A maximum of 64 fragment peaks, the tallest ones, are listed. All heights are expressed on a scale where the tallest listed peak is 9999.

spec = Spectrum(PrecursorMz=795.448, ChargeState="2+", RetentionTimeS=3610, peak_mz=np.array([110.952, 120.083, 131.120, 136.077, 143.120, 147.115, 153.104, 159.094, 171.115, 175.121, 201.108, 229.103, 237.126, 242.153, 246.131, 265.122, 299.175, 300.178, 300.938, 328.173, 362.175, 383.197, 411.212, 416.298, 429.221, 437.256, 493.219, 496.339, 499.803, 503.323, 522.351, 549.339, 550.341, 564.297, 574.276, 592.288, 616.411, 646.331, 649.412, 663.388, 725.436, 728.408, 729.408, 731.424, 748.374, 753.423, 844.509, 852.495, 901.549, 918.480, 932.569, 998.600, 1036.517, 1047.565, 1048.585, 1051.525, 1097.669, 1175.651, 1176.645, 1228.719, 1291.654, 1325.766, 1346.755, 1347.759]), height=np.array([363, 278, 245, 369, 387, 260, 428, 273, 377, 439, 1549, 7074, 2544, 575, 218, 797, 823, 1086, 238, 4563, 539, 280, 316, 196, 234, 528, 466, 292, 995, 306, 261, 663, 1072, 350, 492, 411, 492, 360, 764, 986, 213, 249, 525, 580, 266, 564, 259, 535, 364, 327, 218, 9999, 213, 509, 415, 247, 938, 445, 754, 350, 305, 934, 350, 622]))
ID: TYPMVPGIDLSGIVK
P(correct): 99%
Lower-ranked matches: none in contention
Modified residues: none | Taxon: Carnobacterium maltaromaticum | Neutral mass: 1588.881 Da | Stretches of unproven order: T1-Y2, G7-D9, S11-V14
Peak annotations: 136.077 = imm. Y | 143.120 = internal GI-CO | 147.115 = y1 | 171.115 = internal GI | 201.108 = internal PM-CO | 229.103 = internal PM | 237.126 = a2 | 265.122 = b2 | 328.173 = internal PMV | 362.175 = b3 | 383.197 = internal PGID | 493.219 = b4 | 499.803 = y10++ | 503.323 = y5 | 549.339 = y11++ | 574.276 = b5-H2O | 592.288 = b5 | 616.411 = y6 | 663.388 = y13++ | 901.549 = y9 | 998.600 = y10 | 1097.669 = y11 | 1228.719 = y12 | 1325.766 = y13

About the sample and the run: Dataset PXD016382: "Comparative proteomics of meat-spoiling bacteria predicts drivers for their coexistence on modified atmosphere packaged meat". Sample details: material: bacterial cells; medium: meat simulation medium; time: exponential growth phase. Cleaved with trypsin. These are HCD spectra acquired on Q Exactive HF-X.